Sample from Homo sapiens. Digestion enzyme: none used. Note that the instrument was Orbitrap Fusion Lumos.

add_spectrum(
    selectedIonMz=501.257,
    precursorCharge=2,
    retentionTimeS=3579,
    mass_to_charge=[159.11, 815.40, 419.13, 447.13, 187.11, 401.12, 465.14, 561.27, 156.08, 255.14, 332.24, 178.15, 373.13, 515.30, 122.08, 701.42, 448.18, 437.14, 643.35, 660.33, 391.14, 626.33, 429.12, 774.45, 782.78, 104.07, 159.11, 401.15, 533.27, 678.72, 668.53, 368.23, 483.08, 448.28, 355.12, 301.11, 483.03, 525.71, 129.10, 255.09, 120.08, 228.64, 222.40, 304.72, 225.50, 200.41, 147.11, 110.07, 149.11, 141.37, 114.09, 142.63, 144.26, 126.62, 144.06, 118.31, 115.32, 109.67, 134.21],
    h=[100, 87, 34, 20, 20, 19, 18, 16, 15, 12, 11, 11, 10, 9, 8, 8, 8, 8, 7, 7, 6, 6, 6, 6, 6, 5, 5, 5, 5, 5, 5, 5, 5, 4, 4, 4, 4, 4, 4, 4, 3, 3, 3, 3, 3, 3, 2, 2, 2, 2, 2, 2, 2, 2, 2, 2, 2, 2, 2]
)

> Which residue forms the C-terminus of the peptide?
Histidine, H.

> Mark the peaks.
156.08: y1 +H | 255.14: y2 +V | 368.23: y3 +L | 515.30: y4 +F | 643.35: y5 +Q | 815.40: y7 +GD | 187.11: b2 +SV | 626.33: y5-NH3 | 159.11: a2 | 301.11: int(GDQ) | 448.18: int(GDQF) | 110.07: Imm-H | 120.08: Imm-F

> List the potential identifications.
SVGDQFLVH
How sure: 99%
Alternatives: none close

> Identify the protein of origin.
Protein THEMIS (THEMIS, Q8N1K5), residues 384 to 392.

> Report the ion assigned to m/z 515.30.
m/z 515.30 corresponds to y4, i.e. the last 4 residues (FLVH), charge 1+.

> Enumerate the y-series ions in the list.
y1, y2, y3, y4, y5 and y7.